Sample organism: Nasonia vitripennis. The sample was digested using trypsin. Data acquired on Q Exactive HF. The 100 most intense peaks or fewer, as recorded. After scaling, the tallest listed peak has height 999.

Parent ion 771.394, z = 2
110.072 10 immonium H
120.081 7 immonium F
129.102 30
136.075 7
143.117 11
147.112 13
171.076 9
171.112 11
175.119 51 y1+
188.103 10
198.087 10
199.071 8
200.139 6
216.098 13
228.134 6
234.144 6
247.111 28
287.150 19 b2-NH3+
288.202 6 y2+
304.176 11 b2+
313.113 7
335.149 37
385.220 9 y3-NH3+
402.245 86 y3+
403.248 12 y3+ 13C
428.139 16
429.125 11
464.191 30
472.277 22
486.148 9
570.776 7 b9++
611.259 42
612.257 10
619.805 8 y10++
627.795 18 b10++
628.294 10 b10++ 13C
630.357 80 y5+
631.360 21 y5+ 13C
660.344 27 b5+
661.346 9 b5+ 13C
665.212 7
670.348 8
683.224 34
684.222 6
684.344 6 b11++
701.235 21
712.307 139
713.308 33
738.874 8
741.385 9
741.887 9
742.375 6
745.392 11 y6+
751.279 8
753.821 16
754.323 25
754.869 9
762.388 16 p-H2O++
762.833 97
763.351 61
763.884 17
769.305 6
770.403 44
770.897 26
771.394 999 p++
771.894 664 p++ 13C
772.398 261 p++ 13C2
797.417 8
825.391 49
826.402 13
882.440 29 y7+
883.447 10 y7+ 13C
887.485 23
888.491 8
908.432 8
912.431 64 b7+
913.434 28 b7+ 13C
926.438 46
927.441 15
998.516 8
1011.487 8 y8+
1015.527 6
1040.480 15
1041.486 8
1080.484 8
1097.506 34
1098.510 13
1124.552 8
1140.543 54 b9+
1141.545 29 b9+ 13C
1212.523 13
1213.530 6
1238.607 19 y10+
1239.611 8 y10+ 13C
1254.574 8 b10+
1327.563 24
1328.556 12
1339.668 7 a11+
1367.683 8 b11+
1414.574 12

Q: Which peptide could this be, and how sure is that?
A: FRNLEHDLDNIR (prob. 99%)
Probable co-eluting peptide: QSDDGNTITFEC(cam)R [z=2] - 216.098 = b2+; 335.149 = y2+; 464.191 = y3+; 611.259 = y4+; 712.307 = y5+; 825.391 = y6+; 926.438 = y7+; 1040.480 = y8+; 1097.506 = y9+; 1212.523 = y10+; 1327.563 = y11+